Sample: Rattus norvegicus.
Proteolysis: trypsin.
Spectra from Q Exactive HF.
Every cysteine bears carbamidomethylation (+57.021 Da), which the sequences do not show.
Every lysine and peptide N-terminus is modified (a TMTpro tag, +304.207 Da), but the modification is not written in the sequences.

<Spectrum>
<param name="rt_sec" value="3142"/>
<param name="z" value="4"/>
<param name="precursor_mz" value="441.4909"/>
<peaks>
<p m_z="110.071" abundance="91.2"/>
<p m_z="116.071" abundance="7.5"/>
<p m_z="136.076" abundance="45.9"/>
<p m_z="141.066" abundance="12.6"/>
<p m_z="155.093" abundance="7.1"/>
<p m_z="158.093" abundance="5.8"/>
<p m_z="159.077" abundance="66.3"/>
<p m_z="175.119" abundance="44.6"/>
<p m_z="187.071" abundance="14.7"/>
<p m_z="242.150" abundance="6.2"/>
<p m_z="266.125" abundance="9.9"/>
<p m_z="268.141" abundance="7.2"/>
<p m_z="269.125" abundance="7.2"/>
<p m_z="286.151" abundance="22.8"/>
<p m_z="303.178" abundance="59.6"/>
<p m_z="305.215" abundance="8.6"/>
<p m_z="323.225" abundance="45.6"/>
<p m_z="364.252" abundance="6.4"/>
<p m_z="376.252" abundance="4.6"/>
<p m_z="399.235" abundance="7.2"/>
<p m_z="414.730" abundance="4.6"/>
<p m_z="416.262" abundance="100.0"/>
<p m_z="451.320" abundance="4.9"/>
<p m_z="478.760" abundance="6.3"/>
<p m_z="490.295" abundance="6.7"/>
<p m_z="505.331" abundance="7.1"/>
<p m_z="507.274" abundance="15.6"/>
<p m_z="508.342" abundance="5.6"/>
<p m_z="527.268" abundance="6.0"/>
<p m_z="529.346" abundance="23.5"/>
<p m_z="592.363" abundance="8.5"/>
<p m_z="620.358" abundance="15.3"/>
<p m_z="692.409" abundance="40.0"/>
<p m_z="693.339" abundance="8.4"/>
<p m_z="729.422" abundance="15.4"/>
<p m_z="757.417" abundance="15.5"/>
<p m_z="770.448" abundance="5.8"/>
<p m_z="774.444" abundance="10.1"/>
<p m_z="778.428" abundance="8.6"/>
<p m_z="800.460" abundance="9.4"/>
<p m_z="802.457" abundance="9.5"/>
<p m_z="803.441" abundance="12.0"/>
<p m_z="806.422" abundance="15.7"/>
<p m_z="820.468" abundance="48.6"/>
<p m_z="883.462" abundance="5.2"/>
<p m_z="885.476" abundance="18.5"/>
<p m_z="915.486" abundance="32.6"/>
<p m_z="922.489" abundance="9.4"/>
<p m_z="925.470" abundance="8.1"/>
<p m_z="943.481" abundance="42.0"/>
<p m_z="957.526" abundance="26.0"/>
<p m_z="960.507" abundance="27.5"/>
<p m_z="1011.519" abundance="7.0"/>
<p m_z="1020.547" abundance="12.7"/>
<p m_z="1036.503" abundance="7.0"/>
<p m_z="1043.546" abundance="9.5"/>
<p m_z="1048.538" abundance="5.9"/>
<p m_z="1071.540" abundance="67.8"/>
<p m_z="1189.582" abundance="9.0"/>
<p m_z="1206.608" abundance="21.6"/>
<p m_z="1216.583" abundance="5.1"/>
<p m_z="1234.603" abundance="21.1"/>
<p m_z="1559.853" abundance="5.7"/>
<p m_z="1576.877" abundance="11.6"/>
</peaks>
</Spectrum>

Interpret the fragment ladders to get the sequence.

With a charge of 4+, the precursor at m/z 441.4909 amounts to 1761.934 Da as a neutral molecule.

y series, read from the C-terminus, starting from water plus a proton (19.018):
y1 175.119: +156.101 = R
y2 303.178: +128.059 = Q
y3 416.262: +113.084 = L/I
y4 529.346: +113.084 = L/I
y5 692.409: +163.063 = Y
y6 820.468: +128.059 = Q
y7 957.526: +137.058 = H
From the end of the y ladder to the whole peptide (MH+): 805.42 = a gap (residues unknown)

b series read N-terminus first; origin at a proton (1.007):
b ion 693.339: +692.332 = a gap (residues unknown)
b ion 806.422: +113.083 = L/I
b ion 943.481: +137.059 = H
b ion 1071.540: +128.059 = Q
b ion 1234.603: +163.063 = Y

Reading, N- to C-terminus: {692.332}LHQYLLQR (unresolved stretches are given as masses). Read L as L or I.

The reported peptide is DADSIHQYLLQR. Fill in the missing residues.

(+304.21)-DADS weighs 692.330, for the gap of 692.332.
Total: 1761.933 Da calculated, 1761.934 Da from the precursor.

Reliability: very strong, 98%
Fragment ions: immonium H at 110.071; immonium Y at 136.076; y1-NH3 at 158.093; internal AD-CO at 159.077; y1 at 175.119; internal AD at 187.071; internal LQ at 242.150; internal HQ at 266.125; y2-NH3 at 286.151; y2 at 303.178; tag ion at 305.215; y3-NH3 at 399.235; y3 at 416.262; b7-H2O++ at 527.268; y4 at 529.346; y5 at 692.409; b4 at 693.339; a5 at 778.428; y6-NH3 at 803.441; b5 at 806.422; y6 at 820.468; a6 at 915.486; b6-H2O at 925.470; b6 at 943.481; y7 at 957.526; a7 at 1043.546; b7 at 1071.540; a8 at 1206.608; b8-H2O at 1216.583; b8 at 1234.603